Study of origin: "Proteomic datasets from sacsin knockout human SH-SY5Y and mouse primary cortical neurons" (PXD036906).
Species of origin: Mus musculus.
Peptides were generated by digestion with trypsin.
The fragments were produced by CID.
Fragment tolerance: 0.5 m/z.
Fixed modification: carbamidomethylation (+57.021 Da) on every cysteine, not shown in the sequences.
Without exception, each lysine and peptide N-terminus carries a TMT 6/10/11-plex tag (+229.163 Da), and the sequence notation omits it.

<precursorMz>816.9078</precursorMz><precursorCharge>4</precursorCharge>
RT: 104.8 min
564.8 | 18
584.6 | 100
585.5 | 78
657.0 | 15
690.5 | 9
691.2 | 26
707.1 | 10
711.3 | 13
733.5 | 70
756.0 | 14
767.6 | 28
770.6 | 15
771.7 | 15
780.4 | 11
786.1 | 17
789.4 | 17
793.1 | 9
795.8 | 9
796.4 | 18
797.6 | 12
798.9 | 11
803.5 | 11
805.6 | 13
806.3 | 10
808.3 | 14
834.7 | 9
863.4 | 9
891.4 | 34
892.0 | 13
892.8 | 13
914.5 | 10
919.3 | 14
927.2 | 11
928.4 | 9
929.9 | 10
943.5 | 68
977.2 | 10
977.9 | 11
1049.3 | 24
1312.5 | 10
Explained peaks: {"y10++": 584.6, "y16++": 891.4, "y17++ +A": 927.2, "y18++ +T": 977.9, "y24++": 1312.5, "b16++": 943.5, "b18++ +PD": 1049.3, "b14-H2O++": 805.6}
Putative IDs:
1. NLQGLLQMAITAGSQEPDPPPEPMSEER	good
Modified residues: only the fixed ones
Molecular formula: C136[13C]4H227N36[15N]O48S2
Calculated mass: 3263.6005 Da
Explained intensity: 33%
Bonds covered: 6 of 27
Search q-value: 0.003
Taxon: Mus musculus
Precursor neutral mass: 3263.602 Da